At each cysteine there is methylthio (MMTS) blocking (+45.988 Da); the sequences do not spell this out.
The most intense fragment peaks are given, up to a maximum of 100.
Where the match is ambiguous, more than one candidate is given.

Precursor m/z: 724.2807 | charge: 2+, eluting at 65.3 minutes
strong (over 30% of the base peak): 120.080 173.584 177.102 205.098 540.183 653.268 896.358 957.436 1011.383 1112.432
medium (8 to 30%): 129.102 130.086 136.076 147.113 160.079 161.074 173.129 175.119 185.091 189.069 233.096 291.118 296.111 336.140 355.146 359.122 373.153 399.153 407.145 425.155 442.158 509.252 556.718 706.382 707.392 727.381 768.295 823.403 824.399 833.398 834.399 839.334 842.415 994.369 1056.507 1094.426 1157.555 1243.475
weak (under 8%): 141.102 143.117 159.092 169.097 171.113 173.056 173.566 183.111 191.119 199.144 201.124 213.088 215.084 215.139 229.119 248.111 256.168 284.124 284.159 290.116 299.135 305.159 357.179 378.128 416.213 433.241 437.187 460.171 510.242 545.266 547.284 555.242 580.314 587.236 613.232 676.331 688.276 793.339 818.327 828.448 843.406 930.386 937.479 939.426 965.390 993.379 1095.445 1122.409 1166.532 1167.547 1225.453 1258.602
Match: GFMTN[Deamidated]GADIDECK 99%
Modified residues: deamidation on N5
Molecular formula: C58H90N14O23S3
Theoretical neutral mass: 1446.5465 Da
Precursor mass error: +0.2 ppm
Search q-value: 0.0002
Protein match: Fibrillin-1 (Fbn1, Q61554)
Neutral mass: 1446.547 Da
Peak labels: y9 1011.383, y10 1112.432, a2 177.102, b2 205.098, immonium F 120.080, y8 896.358, y4 540.183, y5 653.268, y6 768.295, y2 296.111, int. MT 233.096, y1 147.113, y7 839.334, y3-H2O 407.145, y1-H2O 129.102, y3 425.155, y1-NH3 130.086, int. N[Deamidated]GAD 359.122, y11 1243.475, y10-H2O 1094.426, b3 336.140, y10 2+ 556.718, b4 437.187, y9-H2O 993.379, y11-H2O 2+ 613.232, int. DI-CO 201.124, int. DI 229.119, y11-H2O 1225.453, int. N[Deamidated]G 173.056, int. GADI 357.179

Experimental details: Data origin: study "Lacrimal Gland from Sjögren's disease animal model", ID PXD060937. Source species: Mus musculus. Sample conditions: material: lacrimal gland; strain: NOR/LtJ (NOD-derived); health: Sjögren's disease model (dry eye); time: 38 weeks of age; extract: urea lysate, S-Trap tryptic digest. Digest: trypsin. Instrument = Orbitrap Fusion ETD; fragmentation = HCD.